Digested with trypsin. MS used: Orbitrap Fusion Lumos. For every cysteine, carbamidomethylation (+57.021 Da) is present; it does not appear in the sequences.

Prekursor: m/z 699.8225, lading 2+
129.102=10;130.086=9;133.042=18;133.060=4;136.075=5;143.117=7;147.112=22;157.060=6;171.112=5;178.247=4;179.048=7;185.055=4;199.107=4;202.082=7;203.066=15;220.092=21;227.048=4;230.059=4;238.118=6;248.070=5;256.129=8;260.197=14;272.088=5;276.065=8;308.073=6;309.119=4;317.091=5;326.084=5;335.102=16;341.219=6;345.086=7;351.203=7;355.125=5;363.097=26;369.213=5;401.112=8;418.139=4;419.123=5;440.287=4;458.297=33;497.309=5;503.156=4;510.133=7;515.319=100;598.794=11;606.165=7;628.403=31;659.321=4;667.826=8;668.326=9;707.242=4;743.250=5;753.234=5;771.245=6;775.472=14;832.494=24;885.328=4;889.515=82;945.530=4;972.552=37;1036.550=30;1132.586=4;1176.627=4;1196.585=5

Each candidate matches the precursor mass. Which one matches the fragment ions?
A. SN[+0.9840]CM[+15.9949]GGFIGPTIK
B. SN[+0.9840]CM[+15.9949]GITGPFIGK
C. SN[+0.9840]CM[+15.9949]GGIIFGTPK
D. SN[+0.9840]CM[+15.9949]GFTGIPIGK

A, that is, SN[+0.9840]CM[+15.9949]GGFIGPTIK. Matching b and y ions: 15 for A, 9 for B, 10 for C and 9 for D.

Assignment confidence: probable
Fragment matches:
y1: 147.112
y2: 260.197
y4: 458.297
y5: 515.319
y6: 628.403
y7: 775.472
y8: 832.494
y9: 889.515
y10: 1036.550
y11: 1196.585
y11^2: 598.794
b2: 203.066
b3: 363.097
b4: 510.133
b7: 771.245
y1-H2O: 129.102
y1-NH3: 130.086
y4-H2O: 440.287
y5-H2O: 497.309
y10-CH4SO: 972.552
y11-CH4SO: 1132.586
b2-H2O: 185.055
b3-H2O: 345.086
b5-CH4SO: 503.156
b6-H2O: 606.165
b7-CH4SO: 707.242
b7-H2O: 753.234
a3: 335.102
a7: 743.250
precursor-CH4SO^2: 667.826
int IG-CO: 143.117
int IG: 171.112
int PT: 199.107
int GPT-H2O: 238.118
int N[+0.9840]C-CO: 248.070
int GPT: 256.129
int N[+0.9840]C: 276.065
int CM[+15.9949]: 308.073
int IGPT: 369.213
immonium C(cam): 133.042
precursor-CH4SO^2+i: 668.326